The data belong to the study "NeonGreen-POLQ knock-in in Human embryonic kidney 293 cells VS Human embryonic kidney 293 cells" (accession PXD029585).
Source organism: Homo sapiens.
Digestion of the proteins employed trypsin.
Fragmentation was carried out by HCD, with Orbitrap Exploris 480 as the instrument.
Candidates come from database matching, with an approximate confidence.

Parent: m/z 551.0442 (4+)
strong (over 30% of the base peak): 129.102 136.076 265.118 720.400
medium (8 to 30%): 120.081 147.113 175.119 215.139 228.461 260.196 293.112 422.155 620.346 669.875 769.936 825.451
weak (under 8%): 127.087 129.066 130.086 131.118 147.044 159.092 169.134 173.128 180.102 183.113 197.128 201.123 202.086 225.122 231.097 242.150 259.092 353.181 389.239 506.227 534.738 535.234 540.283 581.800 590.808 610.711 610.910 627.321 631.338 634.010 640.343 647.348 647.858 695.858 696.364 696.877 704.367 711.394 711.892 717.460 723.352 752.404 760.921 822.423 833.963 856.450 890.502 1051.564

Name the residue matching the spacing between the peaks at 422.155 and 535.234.
That is a gap of 113.079, so it matches leucine or isoleucine (L/I) (residue mass 113.084).

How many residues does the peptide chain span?
It contains 19 residues.

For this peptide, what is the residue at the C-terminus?
Lysine, i.e. K.

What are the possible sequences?
YEELQVTVGRHGDSLKEIK [confident]

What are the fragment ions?
147.113 y1 +K; 260.196 y2 +I; 389.239 y3 +E; 620.346 y11++; 669.875 y12++ +V; 720.400 y13++ +T; 769.936 y14++ +V; 833.963 y15++ +Q; 890.502 y16++ +L; 293.112 b2 +YE; 422.155 b3 +E; 535.234 b4 +L; 129.102 y1-H2O; 130.086 y1-NH3; 711.394 y13-H2O++; 711.892 y13-NH3++; 760.921 y14-H2O++; 825.451 y15-NH3++; 265.118 a2; 173.128 int. VT-CO; 183.113 int. VT-H2O; 201.123 int. VT; 231.097 int. EE-CO; 242.150 int. LQ; 259.092 int. EE; 136.076 imm(Y)

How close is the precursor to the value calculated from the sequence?
Error in ppm: -0.5 (calculated m/z 551.0445).

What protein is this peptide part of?
Keratin, type II cytoskeletal 2 epidermal (KRT2, P35908), residues 375 to 393.

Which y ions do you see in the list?
y1, y2, y3, y11, y12, y13, y14, y15 and y16.